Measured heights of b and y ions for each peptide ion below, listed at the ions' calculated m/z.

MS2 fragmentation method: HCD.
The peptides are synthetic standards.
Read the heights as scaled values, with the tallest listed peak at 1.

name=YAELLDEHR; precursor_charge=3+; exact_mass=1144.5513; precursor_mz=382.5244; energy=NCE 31
156.593 | 0.057 (y2++)
175.119 | 0.437 (y1)
221.114 | 0.021 (y3++)
235.108 | 0.212 (b2)
278.627 | 0.085 (y4++)
312.178 | 0.641 (y2)
335.169 | 0.153 (y5++)
364.150 | 0.101 (b3)
391.711 | 0.081 (y6++)
441.220 | 0.564 (y3)
456.233 | 0.010 (y7++)
477.234 | 0.021 (b4)
491.751 | 0.010 (y8++)
556.247 | 1.000 (y4)
669.331 | 0.854 (y5)
782.416 | 0.388 (y6)
911.458 | 0.030 (y7)

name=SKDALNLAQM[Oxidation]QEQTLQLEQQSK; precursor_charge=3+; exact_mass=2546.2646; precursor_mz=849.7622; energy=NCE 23
216.134 | 0.100 (b2)
234.145 | 0.144 (y2)
490.262 | 0.158 (y4)
515.282 | 0.107 (b5)
537.793 | 0.139 (y9++)
601.822 | 0.131 (y10++)
619.305 | 0.385 (y5)
732.389 | 0.380 (y6)
737.354 | 0.141 (b13++)
742.409 | 0.305 (b7)
787.878 | 0.258 (b14++)
813.446 | 0.166 (b8)
844.420 | 1.000 (b15++)
860.447 | 0.547 (y7)
867.920 | 0.103 (y14++)
903.439 | 0.100 (y15++)
908.449 | 0.168 (b16++)
941.505 | 0.240 (b9)
973.531 | 0.197 (y8)
1074.579 | 0.364 (y9)
1202.638 | 0.256 (y10)
1331.680 | 0.163 (y11)
1345.642 | 0.111 (b12)

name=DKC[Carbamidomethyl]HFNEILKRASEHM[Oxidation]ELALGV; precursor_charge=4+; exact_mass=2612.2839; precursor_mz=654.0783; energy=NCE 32
118.086 | 0.602 (y1)
175.108 | 1.000 (y2)
244.129 | 0.105 (b2)
288.192 | 0.110 (y3)
404.160 | 0.096 (b3)
481.250 | 0.015 (b11+++)
522.732 | 0.017 (b8++)
541.219 | 0.060 (b4)
579.274 | 0.012 (b9++)
622.641 | 0.103 (b15+++)
642.675 | 0.012 (y17+++)
671.652 | 0.256 (b16+++)
688.287 | 0.023 (b5)
714.667 | 0.877 (b17+++)
721.372 | 0.020 (b11++)
752.361 | 0.463 (b18+++)
776.040 | 0.479 (b19+++)
813.735 | 0.030 (b20+++)
832.742 | 0.043 (b21+++)
833.426 | 0.059 (y21+++)
864.928 | 0.032 (b14++)
933.457 | 0.061 (b15++)
1163.557 | 0.022 (b19++)

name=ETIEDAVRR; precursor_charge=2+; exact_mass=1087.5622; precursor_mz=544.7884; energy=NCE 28
175.119 | 0.798 (y1)
231.098 | 0.246 (b2)
251.166 | 0.819 (y4++)
308.680 | 0.366 (y5++)
331.220 | 0.046 (y2)
344.182 | 0.060 (b3)
373.201 | 0.122 (y6++)
429.743 | 0.386 (y7++)
473.224 | 0.048 (b4)
480.267 | 1.000 (y8++)
501.326 | 0.549 (y4)
588.251 | 0.139 (b5)
616.353 | 0.205 (y5)
659.288 | 0.033 (b6)
745.395 | 0.206 (y6)
858.479 | 0.066 (y7)
914.458 | 0.469 (b8)

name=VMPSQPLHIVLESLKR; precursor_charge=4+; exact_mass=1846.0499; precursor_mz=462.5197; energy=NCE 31
175.119 | 0.199 (y1)
231.116 | 0.265 (b2)
252.169 | 0.058 (y4++)
303.214 | 0.069 (y2)
365.561 | 0.025 (y9+++)
373.232 | 0.108 (y6++)
416.298 | 0.032 (y3)
422.766 | 0.180 (y7++)
435.606 | 0.093 (y11+++)
479.308 | 0.132 (y8++)
503.330 | 0.233 (y4)
507.303 | 0.028 (y13+++)
539.654 | 0.614 (y14+++)
547.838 | 0.388 (y9++)
604.380 | 0.074 (y10++)
632.373 | 0.337 (y5)
652.906 | 1.000 (y11++)
716.935 | 0.037 (y12++)
745.457 | 0.636 (y6)
760.451 | 0.492 (y13++)
844.525 | 0.729 (y7)
957.609 | 0.256 (y8)
1094.668 | 0.100 (y9)
1304.805 | 0.025 (y11)

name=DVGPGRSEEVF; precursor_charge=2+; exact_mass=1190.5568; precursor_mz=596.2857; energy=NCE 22
166.086 | 0.872 (y1)
215.103 | 0.300 (b2)
265.155 | 0.313 (y2)
272.124 | 0.104 (b3)
369.177 | 0.007 (b4)
383.690 | 0.004 (y6++)
394.197 | 0.023 (y3)
399.691 | 0.009 (b8++)
426.198 | 0.005 (b5)
460.727 | 0.270 (y8++)
464.212 | 0.504 (b9++)
489.238 | 1.000 (y9++)
513.746 | 0.669 (b10++)
523.240 | 0.003 (y4)
538.772 | 0.024 (y10++)
582.299 | 0.023 (b6)
610.272 | 0.004 (y5)
669.331 | 0.009 (b7)
766.373 | 0.006 (y6)
798.374 | 0.041 (b8)
823.394 | 0.010 (y7)
920.447 | 0.069 (y8)
927.417 | 0.414 (b9)
977.469 | 0.231 (y9)
1026.485 | 0.367 (b10)

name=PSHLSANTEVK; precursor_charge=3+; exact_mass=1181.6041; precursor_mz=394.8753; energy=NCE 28
147.113 | 0.477 (y1)
161.579 | 0.052 (b3++)
185.092 | 0.058 (b2)
218.121 | 0.142 (b4++)
246.181 | 0.763 (y2)
261.637 | 1.000 (b5++)
297.156 | 0.227 (b6++)
322.151 | 0.810 (b3)
354.177 | 0.194 (b7++)
374.695 | 0.034 (y7++)
375.224 | 0.121 (y3)
404.701 | 0.110 (b8++)
435.235 | 0.261 (b4)
469.222 | 0.053 (b9++)
476.271 | 0.507 (y4)
518.757 | 0.048 (b10++)
522.267 | 0.228 (b5)
543.283 | 0.351 (y10++)
590.314 | 0.581 (y5)
593.304 | 0.173 (b6)
661.352 | 0.491 (y6)
707.347 | 0.149 (b7)
748.384 | 0.471 (y7)
808.395 | 0.050 (b8)
861.468 | 0.111 (y8)
937.437 | 0.084 (b9)

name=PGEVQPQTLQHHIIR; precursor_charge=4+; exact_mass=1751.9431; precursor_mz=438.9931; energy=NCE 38
155.081 | 1.000 (b2)
175.119 | 0.911 (y1)
284.124 | 0.903 (b3)
288.203 | 0.284 (y2)
383.193 | 0.583 (b4)
401.287 | 0.321 (y3)
511.251 | 0.235 (b5)
538.346 | 0.514 (y4)
608.304 | 0.157 (b6)
608.309 | 0.157 (b11++)
675.405 | 0.349 (y5)
735.420 | 0.216 (y12++)
803.464 | 0.248 (y6)

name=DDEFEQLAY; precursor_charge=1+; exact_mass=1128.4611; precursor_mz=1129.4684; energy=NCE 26
182.081 | 0.033 (y1)
231.061 | 0.062 (b2)
253.118 | 0.038 (y2)
360.104 | 0.476 (b3)
366.202 | 0.023 (y3)
494.261 | 0.146 (y4)
507.172 | 0.449 (b4)
623.304 | 0.035 (y5)
636.215 | 0.541 (b5)
764.273 | 0.655 (b6)
770.372 | 0.012 (y6)
877.357 | 1.000 (b7)
948.395 | 0.436 (b8)